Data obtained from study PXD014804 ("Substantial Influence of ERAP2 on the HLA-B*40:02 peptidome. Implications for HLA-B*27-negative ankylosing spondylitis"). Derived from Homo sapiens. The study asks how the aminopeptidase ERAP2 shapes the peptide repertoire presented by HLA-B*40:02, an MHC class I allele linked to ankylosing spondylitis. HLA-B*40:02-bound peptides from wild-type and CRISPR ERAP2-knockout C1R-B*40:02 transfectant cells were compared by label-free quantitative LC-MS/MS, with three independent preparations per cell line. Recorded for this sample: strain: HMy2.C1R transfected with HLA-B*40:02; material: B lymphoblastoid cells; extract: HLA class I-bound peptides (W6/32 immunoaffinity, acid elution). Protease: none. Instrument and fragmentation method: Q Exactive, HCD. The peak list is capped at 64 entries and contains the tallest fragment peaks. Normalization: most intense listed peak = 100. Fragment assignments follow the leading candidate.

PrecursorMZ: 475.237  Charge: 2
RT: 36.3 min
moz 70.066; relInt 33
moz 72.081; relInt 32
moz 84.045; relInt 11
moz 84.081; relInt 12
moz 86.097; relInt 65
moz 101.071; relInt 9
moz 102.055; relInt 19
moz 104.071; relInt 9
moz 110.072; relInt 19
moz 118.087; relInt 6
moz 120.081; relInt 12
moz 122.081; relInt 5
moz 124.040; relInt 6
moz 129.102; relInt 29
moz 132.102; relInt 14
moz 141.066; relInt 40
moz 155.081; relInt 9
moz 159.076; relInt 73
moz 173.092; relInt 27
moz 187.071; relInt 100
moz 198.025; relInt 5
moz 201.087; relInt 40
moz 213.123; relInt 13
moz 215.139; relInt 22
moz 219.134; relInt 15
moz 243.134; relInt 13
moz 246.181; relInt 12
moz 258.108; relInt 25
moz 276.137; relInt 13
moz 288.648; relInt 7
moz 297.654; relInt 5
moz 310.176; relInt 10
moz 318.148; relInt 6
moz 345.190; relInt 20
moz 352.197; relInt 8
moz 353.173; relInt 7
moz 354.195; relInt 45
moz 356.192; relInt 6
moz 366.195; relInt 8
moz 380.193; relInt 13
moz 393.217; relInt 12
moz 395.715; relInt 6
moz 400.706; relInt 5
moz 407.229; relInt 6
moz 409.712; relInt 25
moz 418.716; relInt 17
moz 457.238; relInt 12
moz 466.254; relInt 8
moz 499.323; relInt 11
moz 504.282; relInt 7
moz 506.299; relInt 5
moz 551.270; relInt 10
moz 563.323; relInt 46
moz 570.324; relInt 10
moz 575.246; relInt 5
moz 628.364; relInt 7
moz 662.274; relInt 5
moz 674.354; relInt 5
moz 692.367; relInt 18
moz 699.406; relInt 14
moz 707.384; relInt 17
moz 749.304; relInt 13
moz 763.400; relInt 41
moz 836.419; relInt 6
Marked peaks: 118.087: y(1)+ +V, 246.181: y(2)+ +K, 393.217: y(3)+ +M[Oxidation], 506.299: y(4)+ +L, 563.323: y(5)+ +G, 692.367: y(6)+ +E, 763.400: y(7)+ +A, 187.071: b(2)+ +GE, 258.108: b(3)+ +A, 499.323: y(5)-CH4SO+, 628.364: y(6)-CH4SO+, 674.354: y(6)-H2O+, 699.406: y(7)-CH4SO+, 159.076: a(2)+, 318.148: internal GLM[Oxidation], 72.081: V immonium, 84.045: E-H2O immonium, 84.081: K-NH3 immonium, 86.097: L/I immonium, 102.055: E immonium
Best hit: GEAEGLM[Oxidation]KV (confidence 99%)
Chemical formula: C39H68N10O15S; Calculated mass: 948.4586 Da; Protein match: Solute carrier family 38 member 10 (SLC38A10, Q9HBR0); Organism: Homo sapiens; Precursor neutral mass: 948.459 Da